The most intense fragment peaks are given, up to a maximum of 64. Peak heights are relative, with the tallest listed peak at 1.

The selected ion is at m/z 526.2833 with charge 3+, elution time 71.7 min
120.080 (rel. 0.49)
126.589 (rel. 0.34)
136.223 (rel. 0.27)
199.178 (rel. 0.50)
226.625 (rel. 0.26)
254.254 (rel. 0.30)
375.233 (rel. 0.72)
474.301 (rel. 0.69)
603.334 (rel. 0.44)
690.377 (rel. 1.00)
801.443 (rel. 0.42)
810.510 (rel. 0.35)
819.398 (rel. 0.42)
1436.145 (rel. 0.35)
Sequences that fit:
- QVGFVGGIESEVISR, probability 60%
- anything else, probability 40%
Assignments: y6 (690.377) | y3 (375.233) | y4 (474.301) | immonium F (120.080)

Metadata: Source species: Streptococcus pneumoniae TIGR4. Recorded for this sample: strain: TIGR4; material: purified 70S ribosome; genotype: wild type; extract: in-gel trypsin digest, three gel slices. Cleaved with trypsin. Spectra from Q Exactive HF.